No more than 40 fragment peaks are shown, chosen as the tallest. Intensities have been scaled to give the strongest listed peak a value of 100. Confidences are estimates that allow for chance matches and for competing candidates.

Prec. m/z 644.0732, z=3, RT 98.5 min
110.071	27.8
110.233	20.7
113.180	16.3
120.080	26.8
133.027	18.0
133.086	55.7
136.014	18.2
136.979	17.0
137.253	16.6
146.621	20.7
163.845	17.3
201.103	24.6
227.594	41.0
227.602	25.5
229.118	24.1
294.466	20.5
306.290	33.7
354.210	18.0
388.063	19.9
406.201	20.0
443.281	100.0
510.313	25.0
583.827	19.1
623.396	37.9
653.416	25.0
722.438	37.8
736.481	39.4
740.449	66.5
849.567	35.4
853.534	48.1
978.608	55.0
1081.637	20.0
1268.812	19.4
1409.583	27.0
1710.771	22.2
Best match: [TMT6plex]-VNPLSLVEIILHVVR [0.99]
Modified residues: a TMT 6/10/11-plex tag on the N-terminus
Theoretical neutral mass: 1929.1978 Da
Error: -0.0 ppm
Matched intensity: 51%
Backbone bonds with an ion: 9 of 14
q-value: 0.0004
From protein: 26S proteasome non-ATPase regulatory subunit 13 (Psmd13, Q9WVJ2)
Neutral mass: 1929.198 Da
Residues the ladder does not order: V1-N2, P3-L4, H12-R15
Explained peaks: 110.071 -> imm. H | 229.118 -> int. VE | 443.281 -> b_2 | 510.313 -> y_4 | 623.396 -> y_5 | 653.416 -> b_4 | 722.438 -> b_5-H2O | 736.481 -> y_6 | 740.449 -> b_5 | 849.567 -> y_7 | 853.534 -> b_6 | 978.608 -> y_8 | 1081.637 -> b_8

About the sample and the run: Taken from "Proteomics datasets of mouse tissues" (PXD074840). organism=Mus musculus. Recorded for this sample: strain: C57BL/6N; sex: male and female mixed in TMT set. Digestion was done with trypsin. Spectra were acquired by HCD fragmentation; the instrument was Orbitrap Exploris 240.